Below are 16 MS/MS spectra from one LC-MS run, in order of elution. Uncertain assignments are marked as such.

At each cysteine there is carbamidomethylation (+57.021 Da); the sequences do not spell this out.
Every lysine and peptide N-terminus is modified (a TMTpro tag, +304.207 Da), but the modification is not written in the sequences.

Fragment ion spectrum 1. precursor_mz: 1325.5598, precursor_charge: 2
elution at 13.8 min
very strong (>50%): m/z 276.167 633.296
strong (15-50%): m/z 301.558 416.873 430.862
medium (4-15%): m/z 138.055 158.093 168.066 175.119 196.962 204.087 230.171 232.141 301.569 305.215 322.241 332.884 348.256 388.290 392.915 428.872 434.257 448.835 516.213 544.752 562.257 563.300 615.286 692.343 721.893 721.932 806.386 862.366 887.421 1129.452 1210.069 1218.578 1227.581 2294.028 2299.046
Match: EEENKS[+79.9663]S[+79.9663]SEGGDAGNDTR [very low]; else EEENKS[+79.9663]SS[+79.9663]EGGDAGNDTR [very low]; else EEENKSS[+79.9663]S[+79.9663]EGGDAGNDTR [very low]
The fragments leave the site open.
Observed mass: 2649.105 Da
Identified fragments for the first candidate: 276.167: y2+, 633.296: y6+, 175.119: y1+, 434.257: b1+, 563.300: b2+, 806.386: b4+, 862.366: y9+, 692.343: b3+, 305.215: tag ion, 615.286: y6-H2O+, 562.257: y5+, 158.093: y1-NH3+

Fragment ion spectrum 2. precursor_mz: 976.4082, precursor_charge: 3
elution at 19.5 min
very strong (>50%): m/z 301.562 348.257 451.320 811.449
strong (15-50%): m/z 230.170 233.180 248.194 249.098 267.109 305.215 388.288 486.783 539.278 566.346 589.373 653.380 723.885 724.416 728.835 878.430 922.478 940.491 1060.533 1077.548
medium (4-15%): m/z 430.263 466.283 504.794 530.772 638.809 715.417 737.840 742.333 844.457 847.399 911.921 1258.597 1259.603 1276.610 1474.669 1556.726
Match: unassigned
Observed mass: 2926.203 Da

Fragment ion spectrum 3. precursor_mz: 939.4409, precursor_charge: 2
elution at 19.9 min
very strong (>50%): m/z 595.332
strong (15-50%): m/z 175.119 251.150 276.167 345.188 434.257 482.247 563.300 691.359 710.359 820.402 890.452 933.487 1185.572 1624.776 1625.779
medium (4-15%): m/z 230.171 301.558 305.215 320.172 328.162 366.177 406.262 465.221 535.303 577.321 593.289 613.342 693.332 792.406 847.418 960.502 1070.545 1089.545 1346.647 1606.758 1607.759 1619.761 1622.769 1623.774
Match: EEQELHDIHS[+79.9663]TR [fairly high]
Error: +1.7 ppm; Observed mass: 1876.867 Da
Identified fragments: 595.332: y5-H3PO4+, 820.402: b4+, 1185.572: b7+, 276.167: y2+, 434.257: b1+, 482.247: y4-H3PO4+, 933.487: b5+, 890.452: parent-H3PO4++, 345.188: y3-H3PO4+, 251.150: internal LH, 691.359: b3+, 563.300: b2+, 175.119: y1+, 710.359: y6-H3PO4+, 960.502: y8-H3PO4+, 847.418: y7-H3PO4+, 593.289: b7++, 1346.647: y11-H3PO4+, 406.262: a1+, 792.406: a4+, 1070.545: b6+, 305.215: tag ion, 535.303: a2+, 1089.545: y9-H3PO4+, 366.177: internal LHD

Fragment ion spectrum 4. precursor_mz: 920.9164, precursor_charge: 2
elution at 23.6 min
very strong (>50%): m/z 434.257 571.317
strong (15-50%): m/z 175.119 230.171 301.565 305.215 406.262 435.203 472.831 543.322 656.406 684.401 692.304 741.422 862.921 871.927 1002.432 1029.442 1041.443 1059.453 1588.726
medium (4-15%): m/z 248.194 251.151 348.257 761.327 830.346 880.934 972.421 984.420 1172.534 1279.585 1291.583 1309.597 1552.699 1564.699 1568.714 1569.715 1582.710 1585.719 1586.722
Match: EHLGPGSS[+79.9663]QEMER [fairly high]; else EHLGPGS[+79.9663]SQEMER [very low]
The fragments leave the site open.
Error: +1.9 ppm; Observed mass: 1839.818 Da
Identified fragments for the first candidate: 434.257: b1+, 571.317: b2+, 684.401: b3+, 175.119: y1+, 1059.453: y10-H3PO4+, 543.322: a2+, 741.422: b4+, 406.262: a1+, 656.406: a3+, 1002.432: y9-H3PO4+, 871.927: parent-H3PO4++, 435.203: y3+, 305.215: tag ion, 692.304: y5+, 1172.534: y11-H3PO4+, 1309.597: y12-H3PO4+, 761.327: y6-H3PO4+, 251.151: internal HL

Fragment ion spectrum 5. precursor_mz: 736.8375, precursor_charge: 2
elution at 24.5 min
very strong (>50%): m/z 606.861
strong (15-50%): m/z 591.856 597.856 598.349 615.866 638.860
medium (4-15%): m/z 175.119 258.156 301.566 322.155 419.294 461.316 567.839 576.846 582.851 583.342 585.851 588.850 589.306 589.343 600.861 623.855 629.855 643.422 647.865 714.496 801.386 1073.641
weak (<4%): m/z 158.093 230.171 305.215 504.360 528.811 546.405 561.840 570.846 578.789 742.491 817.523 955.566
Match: RLSVGS[+79.9663]S[+79.9663]M[+15.9949]R [low]; else RLS[+79.9663]VGSS[+79.9663]M[+15.9949]R [very low]; else RLS[+79.9663]VGS[+79.9663]SM[+15.9949]R [very low]
The fragments leave the site open.
Observed mass: 1471.660 Da
Identified fragments for the first candidate: 175.119: y1+, 643.422: b3-H2O+, 461.316: b1+, 258.156: y2-CH4SO+, 322.155: y2+, 305.215: tag ion, 546.405: a2+, 817.523: b5+, 742.491: b4-H2O+, 158.093: y1-NH3+

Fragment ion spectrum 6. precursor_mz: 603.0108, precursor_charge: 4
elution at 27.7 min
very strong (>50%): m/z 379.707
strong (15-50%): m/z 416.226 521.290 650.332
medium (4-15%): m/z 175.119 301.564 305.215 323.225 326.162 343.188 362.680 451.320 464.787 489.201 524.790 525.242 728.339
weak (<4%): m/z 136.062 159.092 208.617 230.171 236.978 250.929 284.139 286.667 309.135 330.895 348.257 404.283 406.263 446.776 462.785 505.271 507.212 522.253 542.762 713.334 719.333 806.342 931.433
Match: TDEPDS[+79.9663]PSS[+79.9663]RDWRPGSR [low]; else TDEPDS[+79.9663]PS[+79.9663]SRDWRPGSR [low]; else TDEPDSPS[+79.9663]S[+79.9663]RDWRPGSR [very low]
The fragments leave the site open.
Observed mass: 2408.014 Da
Identified fragments for the first candidate: 379.707: y6++, 416.226: y4+, 521.290: b2+, 650.332: b3+, 175.119: y1+, 343.188: internal WR, 305.215: tag ion, 406.263: b1+, 159.092: immonium W, 931.433: b6-H3PO4+, 286.667: y5++, 208.617: y4++

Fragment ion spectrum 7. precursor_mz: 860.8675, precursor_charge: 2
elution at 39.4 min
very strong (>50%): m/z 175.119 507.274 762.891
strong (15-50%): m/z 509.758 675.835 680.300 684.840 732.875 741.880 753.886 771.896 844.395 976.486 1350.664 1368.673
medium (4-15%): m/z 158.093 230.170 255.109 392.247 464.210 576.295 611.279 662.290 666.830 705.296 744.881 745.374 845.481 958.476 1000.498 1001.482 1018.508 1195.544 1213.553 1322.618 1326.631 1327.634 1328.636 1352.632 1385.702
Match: SDS[+79.9663]LRS[+79.9663]FSSDR [high]
Error: +0.8 ppm; Observed mass: 1719.720 Da
Identified fragments: 175.119: y1+, 507.274: b2+, 680.300: y6-H3PO4+, 576.295: b3-H3PO4+, 611.279: y5+, 392.247: b1+, 158.093: y1-NH3+, 845.481: b5-H3PO4+, 464.210: y4+

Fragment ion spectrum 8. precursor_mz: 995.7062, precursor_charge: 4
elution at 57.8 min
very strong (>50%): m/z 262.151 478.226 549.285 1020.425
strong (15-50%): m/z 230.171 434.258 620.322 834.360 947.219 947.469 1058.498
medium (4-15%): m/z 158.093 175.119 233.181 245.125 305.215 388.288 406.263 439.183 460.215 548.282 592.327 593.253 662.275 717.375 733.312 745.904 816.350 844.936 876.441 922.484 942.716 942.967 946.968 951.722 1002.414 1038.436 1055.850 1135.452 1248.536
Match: unidentified
Observed mass: 3978.796 Da

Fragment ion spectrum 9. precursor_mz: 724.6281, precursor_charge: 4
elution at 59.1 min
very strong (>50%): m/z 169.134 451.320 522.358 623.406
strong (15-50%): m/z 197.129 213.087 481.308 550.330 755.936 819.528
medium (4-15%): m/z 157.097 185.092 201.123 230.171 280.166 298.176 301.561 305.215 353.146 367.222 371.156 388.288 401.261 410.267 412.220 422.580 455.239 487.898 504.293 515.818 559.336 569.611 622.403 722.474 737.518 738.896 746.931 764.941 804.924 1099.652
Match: KSHS[+79.9663]SPSLNPDAS[+79.9663]PVTAK [very low]; else KSHS[+79.9663]SPS[+79.9663]LNPDASPVTAK [very low]; else KSHSS[+79.9663]PSLNPDAS[+79.9663]PVTAK [very low]; else KSHSS[+79.9663]PS[+79.9663]LNPDASPVTAK [very low]
The fragments leave the site open.
Observed mass: 2894.483 Da
Identified fragments for the first candidate: 623.406: y3+, 451.320: y1+, 169.134: internal PV-CO, 522.358: y2+, 819.528: y5+, 197.129: internal PV, 481.308: b3++, 213.087: internal PD, 722.474: y4+, 804.924: b9-H2O++, 515.818: b4-H3PO4++, 280.166: internal PSL-H2O, 305.215: tag ion, 401.261: y5-H2O++, 298.176: internal PSL, 185.092: internal SP, 559.336: b5-H3PO4++, 764.941: b9-H3PO4++, 737.518: b1+, 410.267: y5++, 157.097: internal SP-CO, 201.123: internal SL, 412.220: internal PSLN

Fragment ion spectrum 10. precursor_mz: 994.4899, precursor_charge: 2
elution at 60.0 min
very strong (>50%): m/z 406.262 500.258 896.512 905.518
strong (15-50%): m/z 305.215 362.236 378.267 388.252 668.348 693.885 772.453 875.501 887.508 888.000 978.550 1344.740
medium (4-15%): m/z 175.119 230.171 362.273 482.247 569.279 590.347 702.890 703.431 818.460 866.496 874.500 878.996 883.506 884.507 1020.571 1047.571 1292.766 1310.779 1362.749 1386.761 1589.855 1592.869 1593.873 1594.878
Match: TPSIS[+79.9663]PVRVS[+79.9663]PNNR [high]
Error: +1.9 ppm; Observed mass: 1986.965 Da
Identified fragments: 406.262: b1+, 500.258: y4+, 378.267: a1+, 772.453: b5-H3PO4+, 305.215: tag ion, 668.348: y6-H3PO4+, 175.119: y1+, 569.279: y5-H3PO4+, 1020.571: y9-H3PO4+, 590.347: b3+, 703.431: b4+, 482.247: y4-H2O+

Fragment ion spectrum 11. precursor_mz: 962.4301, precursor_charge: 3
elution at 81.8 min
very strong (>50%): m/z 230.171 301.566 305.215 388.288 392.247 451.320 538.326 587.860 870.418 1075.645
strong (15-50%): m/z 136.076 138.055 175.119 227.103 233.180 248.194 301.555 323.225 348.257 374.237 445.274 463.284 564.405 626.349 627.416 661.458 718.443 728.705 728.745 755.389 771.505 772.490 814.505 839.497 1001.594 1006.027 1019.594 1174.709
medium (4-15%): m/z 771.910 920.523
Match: SAYQDY[+79.9663]DS[+79.9663]DSDVPEELKR [low]; else SAYQDYDS[+79.9663]DS[+79.9663]DVPEELKR [very low]; else SAYQDY[+79.9663]DSDS[+79.9663]DVPEELKR [very low]
The fragments leave the site open.
Observed mass: 2884.268 Da
Identified fragments for the first candidate: 305.215: tag ion, 538.326: y6++, 392.247: b1+, 1075.645: y6+, 587.860: y7++, 175.119: y1+, 463.284: b2+, 136.076: immonium Y, 626.349: b3+, 1174.709: y7+, 445.274: b2-H2O+

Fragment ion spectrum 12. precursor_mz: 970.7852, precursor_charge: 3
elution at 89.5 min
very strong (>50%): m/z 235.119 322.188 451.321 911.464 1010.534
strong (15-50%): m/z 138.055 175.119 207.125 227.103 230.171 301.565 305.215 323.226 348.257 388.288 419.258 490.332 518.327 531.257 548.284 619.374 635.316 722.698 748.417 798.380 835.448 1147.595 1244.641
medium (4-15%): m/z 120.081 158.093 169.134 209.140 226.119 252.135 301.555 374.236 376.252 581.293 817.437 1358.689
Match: NVTESSS[+79.9663]FSGGDNPHVLYSPEFR [low]; else NVTESS[+79.9663]SFSGGDNPHVLYSPEFR [very low]; else NVTESSSFS[+79.9663]GGDNPHVLYSPEFR [very low]
The fragments leave the site open.
Observed mass: 2909.334 Da
Identified fragments for the first candidate: 911.464: y7+, 322.188: y2+, 1010.534: y8+, 235.119: internal PH, 798.380: y6+, 419.258: b1+, 748.417: b4+, 175.119: y1+, 635.316: y5+, 305.215: tag ion, 518.327: b2+, 835.448: b5+, 531.257: y4-NH3+, 1147.595: y9+, 548.284: y4+, 490.332: a2+, 1244.641: y10+, 207.125: internal PH-CO, 619.374: b3+, 227.103: internal PE, 120.081: immonium F, 226.119: y3++, 1358.689: y11+, 158.093: y1-NH3+, 817.437: b5-H2O+

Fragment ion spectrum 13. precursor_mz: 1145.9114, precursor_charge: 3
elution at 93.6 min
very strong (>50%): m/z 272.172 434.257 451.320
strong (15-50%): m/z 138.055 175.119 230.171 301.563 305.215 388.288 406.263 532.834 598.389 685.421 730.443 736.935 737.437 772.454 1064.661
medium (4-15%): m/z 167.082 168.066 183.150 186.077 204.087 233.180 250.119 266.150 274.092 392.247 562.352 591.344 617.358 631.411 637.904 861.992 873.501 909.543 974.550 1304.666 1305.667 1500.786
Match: EPTKPLES[+79.9663]PTS[+79.9663]PVSNETTSSFK [fairly high]; else EPTKPLES[+79.9663]PT[+79.9663]SPVSNETTSSFK [very low]
The fragments leave the site open.
Error: +1.2 ppm; Observed mass: 3434.712 Da
Identified fragments for the first candidate: 434.257: b1+, 451.320: y1+, 305.215: tag ion, 598.389: y2+, 406.263: a1+, 685.421: y3+, 737.437: b8-H3PO4++ isotope, 772.454: y4+, 1064.661: b4+, 736.935: b8-H3PO4++, 532.834: b4++, 873.501: y5+, 974.550: y6+, 1305.667: y9+ isotope, 631.411: internal PTK, 1304.666: y9+, 637.904: b6++, 1500.786: y11+

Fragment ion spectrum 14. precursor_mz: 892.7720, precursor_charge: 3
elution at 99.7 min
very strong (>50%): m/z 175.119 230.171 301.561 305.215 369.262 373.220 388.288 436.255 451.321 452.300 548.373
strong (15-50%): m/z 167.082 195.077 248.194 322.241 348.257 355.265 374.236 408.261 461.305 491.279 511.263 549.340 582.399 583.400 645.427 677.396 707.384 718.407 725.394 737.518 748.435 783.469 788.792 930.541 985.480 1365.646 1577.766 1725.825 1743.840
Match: KPS[+79.9663]PPSS[+79.9663]LEMYQTLSSR [low]; else KPS[+79.9663]PPS[+79.9663]SLEMYQTLSSR [low]
The fragments leave the site open.
Observed mass: 2675.294 Da
Identified fragments for the first candidate: 452.300: b3-H3PO4++, 369.262: b1++, 305.215: tag ion, 175.119: y1+, 737.518: b1+, 1577.766: y14-H3PO4+, 985.480: y8+

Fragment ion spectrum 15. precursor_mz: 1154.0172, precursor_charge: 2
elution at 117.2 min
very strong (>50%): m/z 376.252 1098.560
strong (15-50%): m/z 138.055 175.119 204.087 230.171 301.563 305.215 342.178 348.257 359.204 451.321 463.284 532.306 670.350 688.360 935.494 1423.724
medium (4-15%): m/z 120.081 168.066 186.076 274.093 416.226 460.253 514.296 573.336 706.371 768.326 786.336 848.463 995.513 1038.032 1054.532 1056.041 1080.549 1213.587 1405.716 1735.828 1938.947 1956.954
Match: ASS[+79.9663]SS[+79.9663]PLDYSFQLTPSR [medium]; else ASSS[+79.9663]S[+79.9663]PLDYSFQLTPSR [very low]; else ASS[+79.9663]S[+79.9663]SPLDYSFQLTPSR [very low]
The fragments leave the site open.
Observed mass: 2306.020 Da
Identified fragments for the first candidate: 376.252: b1+, 1098.560: y9+, 1423.724: y12+, 348.257: a1+, 359.204: y3+, 305.215: tag ion, 532.306: b3-H3PO4+, 175.119: y1+, 463.284: b2+, 342.178: y3-NH3+, 935.494: y8+, 1213.587: y10+, 1080.549: y9-H2O+, 573.336: y5+, 460.253: y4+, 1405.716: y12-H2O+, 848.463: y7+, 786.336: b5-H3PO4+, 120.081: immonium F

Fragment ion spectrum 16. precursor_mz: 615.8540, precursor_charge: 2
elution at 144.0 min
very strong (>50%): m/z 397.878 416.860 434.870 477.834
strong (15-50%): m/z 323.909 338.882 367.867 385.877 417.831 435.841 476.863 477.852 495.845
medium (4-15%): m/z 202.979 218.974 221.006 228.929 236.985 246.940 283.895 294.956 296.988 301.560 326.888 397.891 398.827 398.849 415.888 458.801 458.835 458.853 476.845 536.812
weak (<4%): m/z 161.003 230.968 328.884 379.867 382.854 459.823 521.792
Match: not identified
Observed mass: 1229.693 Da

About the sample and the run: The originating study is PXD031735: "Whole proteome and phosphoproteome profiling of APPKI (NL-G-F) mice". This sample is of Mus musculus origin. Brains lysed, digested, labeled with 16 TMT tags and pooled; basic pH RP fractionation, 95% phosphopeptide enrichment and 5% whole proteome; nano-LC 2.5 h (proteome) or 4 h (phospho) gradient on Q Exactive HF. Experimental condition: material: brain. The protease used was trypsin. Run on Q Exactive HF, fragmented with HCD.